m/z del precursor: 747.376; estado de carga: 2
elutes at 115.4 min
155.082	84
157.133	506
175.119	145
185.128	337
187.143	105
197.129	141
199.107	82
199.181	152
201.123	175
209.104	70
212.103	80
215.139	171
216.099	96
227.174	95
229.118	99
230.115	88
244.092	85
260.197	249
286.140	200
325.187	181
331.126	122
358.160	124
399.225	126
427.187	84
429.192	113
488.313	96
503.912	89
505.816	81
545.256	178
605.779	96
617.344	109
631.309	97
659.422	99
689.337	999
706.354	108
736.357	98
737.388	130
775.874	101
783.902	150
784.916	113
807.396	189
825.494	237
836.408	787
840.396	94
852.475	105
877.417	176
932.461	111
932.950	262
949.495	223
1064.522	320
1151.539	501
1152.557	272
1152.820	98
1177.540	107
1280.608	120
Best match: ITQSDIFPSIC[Carbamidomethyl]GR [0.99]
Chemical formula: C64H104N18O21S; Calculated monoisotopic mass: 1492.7344 Da; Share of listed intensity explained: 47%; Bonds covered: 7 of 12; From protein: Glutamate synthase small subunit gltD (gltD, O67845); Taxon: Aquifex aeolicus; Observed mass: 1492.737 Da; Termini: one end was not made by the enzyme
Peak identities: y6 = 689.337, y7 = 836.408, y10 = 1151.539, y9 = 1064.522, y8 = 949.495, b3-H2O = 325.187, b5 = 545.256, internal SI = 201.123, b2 = 215.139, y1 = 175.119, b2-H2O = 197.129, internal QSD = 331.126, y8-NH3 = 932.461, a2 = 187.143, internal DI = 229.118, y11-H2O²⁺ = 631.309, internal QS = 216.099, internal TQ = 230.115, internal TQ-H2O = 212.103

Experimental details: Source species: Aquifex aeolicus. The sample: strain: VF5; material: cells; medium: SME mineral medium with thiosulfate under H2/CO2; time: late exponential phase; extract: total protein extract (5% SDS), S-Trap digestion. Enzymatic digestion was performed using trypsin. The peptide ions were fragmented by HCD; the mass spectrometer was Q Exactive.